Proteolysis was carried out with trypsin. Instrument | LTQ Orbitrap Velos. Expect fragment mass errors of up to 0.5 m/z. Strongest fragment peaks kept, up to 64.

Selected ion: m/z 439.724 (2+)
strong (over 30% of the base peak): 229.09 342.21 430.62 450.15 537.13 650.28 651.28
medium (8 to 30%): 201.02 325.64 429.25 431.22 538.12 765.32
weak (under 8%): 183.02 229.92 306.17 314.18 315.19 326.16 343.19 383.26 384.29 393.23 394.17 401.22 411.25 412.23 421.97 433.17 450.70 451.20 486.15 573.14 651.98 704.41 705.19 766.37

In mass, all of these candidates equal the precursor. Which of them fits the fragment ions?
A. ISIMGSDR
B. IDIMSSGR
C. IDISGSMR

Option C.

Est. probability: 0.99
Fragment assignments:
mz,ion
650.28,y6
537.13,y5
229.09,b2
430.62,precursor-H2O^2+
651.28,y6 isotope
450.15,y4
342.21,b3
429.25,b4
538.12,y5 isotope
325.64,y6^2+
765.32,y7
201.02,a2
411.25,b4-H2O
393.23,y3
314.18,a3
766.37,y7 isotope
383.26,y7^2+
486.15,b5
306.17,y2
394.17,y3 isotope